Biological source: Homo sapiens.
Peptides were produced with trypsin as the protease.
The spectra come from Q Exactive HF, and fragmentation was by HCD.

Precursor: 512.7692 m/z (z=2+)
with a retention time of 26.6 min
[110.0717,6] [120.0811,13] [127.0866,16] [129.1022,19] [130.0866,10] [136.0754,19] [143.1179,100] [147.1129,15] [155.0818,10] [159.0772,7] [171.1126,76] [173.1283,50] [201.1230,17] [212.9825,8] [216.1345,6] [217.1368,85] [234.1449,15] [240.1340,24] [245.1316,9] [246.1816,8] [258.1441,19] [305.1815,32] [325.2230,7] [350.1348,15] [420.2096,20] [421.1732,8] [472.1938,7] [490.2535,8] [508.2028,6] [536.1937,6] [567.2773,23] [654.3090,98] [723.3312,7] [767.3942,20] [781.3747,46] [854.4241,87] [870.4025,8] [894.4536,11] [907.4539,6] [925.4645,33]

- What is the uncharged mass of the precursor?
  The value is 1023.524 Da, the product of (m/z − 1.00728) and 2.

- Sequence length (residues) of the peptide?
  Length: 10 residues.

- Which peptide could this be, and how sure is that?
  VASISFDASK
Confidence: confident, 99%

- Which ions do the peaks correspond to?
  [(143.1179, "a2"), (654.3090, "y6"), (854.4241, "y8"), (171.1126, "b2"), (173.1283, "int(SI-CO)"), (925.4645, "y9"), (305.1815, "y3"), (240.1340, "b3-H2O"), (567.2773, "y5"), (767.3942, "y7"), (420.2096, "y4"), (129.1022, "y1-H2O"), (258.1441, "b3"), (201.1230, "int(SI)"), (350.1348, "int(SFD)"), (147.1129, "y1"), (234.1449, "y2"), (120.0811, "F immonium"), (130.0866, "y1-NH3"), (421.1732, "int(SFDA)"), (159.0772, "int(AS)"), (907.4539, "y9-H2O"), (216.1345, "y2-H2O")]

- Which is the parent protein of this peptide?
  Transmembrane protein 131 (TMEM131, Q92545), residues 388 to 397.

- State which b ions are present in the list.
  b2 and b3.

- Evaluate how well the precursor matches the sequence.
  That is an error of +0.2 ppm, since the calculated m/z is 512.7691.